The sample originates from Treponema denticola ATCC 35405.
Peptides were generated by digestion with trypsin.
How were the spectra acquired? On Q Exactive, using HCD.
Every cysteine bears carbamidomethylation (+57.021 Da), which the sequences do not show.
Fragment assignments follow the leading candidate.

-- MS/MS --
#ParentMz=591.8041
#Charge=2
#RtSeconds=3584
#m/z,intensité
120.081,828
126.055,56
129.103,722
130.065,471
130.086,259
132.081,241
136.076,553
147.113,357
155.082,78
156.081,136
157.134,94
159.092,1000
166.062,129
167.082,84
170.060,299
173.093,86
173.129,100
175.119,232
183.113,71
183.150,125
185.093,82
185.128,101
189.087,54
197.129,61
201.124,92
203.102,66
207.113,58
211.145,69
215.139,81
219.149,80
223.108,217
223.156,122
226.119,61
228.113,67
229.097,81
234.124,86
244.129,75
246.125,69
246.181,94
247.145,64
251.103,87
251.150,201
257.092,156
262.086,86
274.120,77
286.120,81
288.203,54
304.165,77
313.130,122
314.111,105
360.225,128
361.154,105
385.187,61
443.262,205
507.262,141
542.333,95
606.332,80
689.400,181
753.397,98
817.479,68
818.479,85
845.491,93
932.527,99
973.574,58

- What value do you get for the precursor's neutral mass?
  The value is 1181.594 Da, the product of (m/z − 1.00728) and 2.

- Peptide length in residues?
  10 amino acid residues.

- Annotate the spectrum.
  147.113	y1 +K
246.181	y2 +V
360.225	y3 +N
507.262	y4 +M(ox)
606.332	y5 +V
753.397	y6 +F
274.120	b2 +WS
129.103	y1-H2O
130.086	y1-NH3
443.262	y4-CH4SO
542.333	y5-CH4SO
689.400	y6-CH4SO
845.491	y8-CH4SO
932.527	y9-CH4SO
313.130	b3-H2O
246.125	a2
226.119	internal SGV-H2O
244.129	internal SGV
304.165	internal GVF
361.154	internal VM(ox)N
120.081	F immonium
159.092	W immonium

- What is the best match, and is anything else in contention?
  WSGVFVM(ox)NVK
Probability correct: 99%
Also possible: -

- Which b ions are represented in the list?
  b2.

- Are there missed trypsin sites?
  No, none.

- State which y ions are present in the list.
  y1, y2, y3, y4, y5 and y6.

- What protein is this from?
  Adenylate/guanylate cyclase catalytic domain protein (TDE_0401, Q73QP2), residues 788 to 797.